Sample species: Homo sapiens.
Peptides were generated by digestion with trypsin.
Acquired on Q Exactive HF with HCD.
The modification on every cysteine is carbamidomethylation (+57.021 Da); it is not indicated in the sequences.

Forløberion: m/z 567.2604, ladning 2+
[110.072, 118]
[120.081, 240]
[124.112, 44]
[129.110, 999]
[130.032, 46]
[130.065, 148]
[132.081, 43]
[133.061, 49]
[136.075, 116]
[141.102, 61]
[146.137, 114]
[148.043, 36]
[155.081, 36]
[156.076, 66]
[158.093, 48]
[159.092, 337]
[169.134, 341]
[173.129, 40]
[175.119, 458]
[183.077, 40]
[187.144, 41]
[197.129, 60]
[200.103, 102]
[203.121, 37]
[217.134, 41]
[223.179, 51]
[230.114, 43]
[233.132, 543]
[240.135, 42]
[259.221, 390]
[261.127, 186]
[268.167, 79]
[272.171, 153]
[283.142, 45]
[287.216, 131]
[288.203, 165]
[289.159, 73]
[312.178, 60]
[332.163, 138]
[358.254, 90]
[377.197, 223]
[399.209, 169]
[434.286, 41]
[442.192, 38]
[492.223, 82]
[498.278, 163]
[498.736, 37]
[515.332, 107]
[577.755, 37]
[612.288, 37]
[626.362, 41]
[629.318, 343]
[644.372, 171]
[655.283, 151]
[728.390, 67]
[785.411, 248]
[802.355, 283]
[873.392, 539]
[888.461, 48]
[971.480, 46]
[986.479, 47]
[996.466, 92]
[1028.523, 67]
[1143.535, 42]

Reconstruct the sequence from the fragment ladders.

At charge 2+, a precursor m/z of 567.2604 gives a neutral mass of 1132.506 Da.

Starting from water plus a proton (19.018), the y series reads from the C-terminus:
y1 175.119: +156.101 = R
y3 377.197: +202.078 = a gap that fits A + M, or D + S, or T + T (order open)
y4 492.223: +115.026 = D
y5 655.283: +163.060 = Y
y6 802.355: +147.072 = F
y7 873.392: +71.037 = A
y8 986.479: +113.087 = L/I
The last y ion falls 147.03 short of MH+, which corresponds to M(+15.99)

b series, N-terminal end first, starting from the mass of a proton (1.007):
b2 261.127: +260.120 = a gap that fits L/I + M(+15.99), or P + Y (order open)
b3 332.163: +71.036 = A

Together the steps give M[Oxidation]LAFYD<gap 202.078>R, with each open stretch written as its mass. L is written for L/I.

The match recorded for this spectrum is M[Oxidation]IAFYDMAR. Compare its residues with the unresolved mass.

202.078 = MA (calculated 202.078)
Peptide mass: 1132.505 Da (calculated).

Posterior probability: 99%
Assigned peaks: 120.081 (Imm-F) | 136.075 (Imm-Y) | 158.093 (y1-NH3+) | 175.119 (y1+) | 197.129 (b2-CH4SO+) | 233.132 (a2+) | 261.127 (b2+) | 268.167 (b3-CH4SO+) | 332.163 (b3+) | 377.197 (y3+) | 492.223 (y4+) | 655.283 (y5+) | 802.355 (y6+) | 873.392 (y7+) | 986.479 (y8+)